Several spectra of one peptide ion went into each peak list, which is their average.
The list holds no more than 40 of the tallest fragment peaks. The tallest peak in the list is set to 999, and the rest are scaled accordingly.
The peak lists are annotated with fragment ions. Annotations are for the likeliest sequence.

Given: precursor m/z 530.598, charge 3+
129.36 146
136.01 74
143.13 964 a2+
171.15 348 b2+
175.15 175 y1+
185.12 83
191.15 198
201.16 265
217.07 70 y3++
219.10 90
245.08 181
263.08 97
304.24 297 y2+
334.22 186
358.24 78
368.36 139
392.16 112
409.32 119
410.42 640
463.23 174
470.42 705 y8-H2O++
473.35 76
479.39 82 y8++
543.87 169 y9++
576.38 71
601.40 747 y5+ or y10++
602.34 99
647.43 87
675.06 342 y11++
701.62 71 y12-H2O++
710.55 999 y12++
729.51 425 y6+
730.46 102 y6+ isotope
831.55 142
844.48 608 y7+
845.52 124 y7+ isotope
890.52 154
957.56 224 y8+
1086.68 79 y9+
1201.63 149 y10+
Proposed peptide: AVAFDEIDKAPEER
How sure: 99%
Modified residues: none; Formula: C69H108N18O25; Monoisotopic mass: 1588.7733 Da; Intensity explained: 68%; Bonds covered: 10 of 13

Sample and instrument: The specimen is from Zea mays. MS2 fragmentation method: HCD. Fragment m/z values are accurate only to about 0.5.